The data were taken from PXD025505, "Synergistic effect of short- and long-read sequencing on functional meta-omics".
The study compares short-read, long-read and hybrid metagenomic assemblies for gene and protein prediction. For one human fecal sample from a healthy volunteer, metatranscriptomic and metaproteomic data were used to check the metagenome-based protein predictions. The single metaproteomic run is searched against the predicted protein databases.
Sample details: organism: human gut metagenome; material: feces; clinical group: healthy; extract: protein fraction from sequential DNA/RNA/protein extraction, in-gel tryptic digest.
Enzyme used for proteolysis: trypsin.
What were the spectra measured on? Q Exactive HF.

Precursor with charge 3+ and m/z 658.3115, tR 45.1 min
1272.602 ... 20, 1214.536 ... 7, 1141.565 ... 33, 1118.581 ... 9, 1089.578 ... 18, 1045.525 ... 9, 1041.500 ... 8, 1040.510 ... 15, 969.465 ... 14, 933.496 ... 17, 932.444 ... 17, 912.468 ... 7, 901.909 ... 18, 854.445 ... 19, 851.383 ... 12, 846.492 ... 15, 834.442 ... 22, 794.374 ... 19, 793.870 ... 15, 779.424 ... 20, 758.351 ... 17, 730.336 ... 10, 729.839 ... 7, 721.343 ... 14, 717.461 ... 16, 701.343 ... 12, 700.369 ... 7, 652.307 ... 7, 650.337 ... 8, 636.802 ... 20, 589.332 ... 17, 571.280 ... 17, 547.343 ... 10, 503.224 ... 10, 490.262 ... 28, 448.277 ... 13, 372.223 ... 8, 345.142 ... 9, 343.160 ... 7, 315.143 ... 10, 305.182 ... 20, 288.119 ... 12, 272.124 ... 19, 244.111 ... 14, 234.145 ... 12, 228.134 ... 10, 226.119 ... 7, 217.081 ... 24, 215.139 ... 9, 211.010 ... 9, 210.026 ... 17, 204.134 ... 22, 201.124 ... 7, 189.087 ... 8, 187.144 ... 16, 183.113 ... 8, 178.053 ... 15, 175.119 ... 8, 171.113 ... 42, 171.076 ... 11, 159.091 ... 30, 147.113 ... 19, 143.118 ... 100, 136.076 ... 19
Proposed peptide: AVTDAGWMTADHQVGQTGK
Estimated probability: 0.99
Molecular formula: C83H129N25O29S | Error: +0.9 ppm | Bond coverage: 15 of 18 | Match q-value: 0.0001
Matched peaks:
1272.602 ... 20 (y12), 1214.536 ... 7 (?), 1141.565 ... 33 (y11), 1118.581 ... 9 (?), 1089.578 ... 18 (?), 1045.525 ... 9 (?), 1041.500 ... 8 (?), 1040.510 ... 15 (y10), 969.465 ... 14 (y9), 933.496 ... 17 (?), 932.444 ... 17 (?), 912.468 ... 7 (?), 901.909 ... 18 (y17++), 854.445 ... 19 (y8), 851.383 ... 12 (y16++), 846.492 ... 15 (?), 834.442 ... 22 (?), 794.374 ... 19 (y15++ iso1), 793.870 ... 15 (y15++), 779.424 ... 20 (?), 758.351 ... 17 (y14++), 730.336 ... 10 (y13++ iso1), 729.839 ... 7 (y13++), 721.343 ... 14 (?), 717.461 ... 16 (?), 701.343 ... 12 (?), 700.369 ... 7 (y7-NH3), 652.307 ... 7 (precursor-H2O+++), 650.337 ... 8 (?), 636.802 ... 20 (y12++), 589.332 ... 17 (y6), 571.280 ... 17 (y11++), 547.343 ... 10 (?), 503.224 ... 10 (?), 490.262 ... 28 (y5), 448.277 ... 13 (?), 372.223 ... 8 (?), 345.142 ... 9 (internal TDAG), 343.160 ... 7 (?), 315.143 ... 10 (internal AGW), 305.182 ... 20 (y3), 288.119 ... 12 (internal TDA), 272.124 ... 19 (?), 244.111 ... 14 (?), 234.145 ... 12 (?), 228.134 ... 10 (internal QV), 226.119 ... 7 (?), 217.081 ... 24 (internal TD), 215.139 ... 9 (?), 211.010 ... 9 (?), 210.026 ... 17 (?), 204.134 ... 22 (y2), 201.124 ... 7 (internal VT), 189.087 ... 8 (internal TD-CO), 187.144 ... 16 (?), 183.113 ... 8 (internal VT-H2O), 178.053 ... 15 (?), 175.119 ... 8 (?), 171.113 ... 42 (b2), 171.076 ... 11 (?), 159.091 ... 30 (imm(W)), 147.113 ... 19 (y1), 143.118 ... 100 (a2), 136.076 ... 19 (?)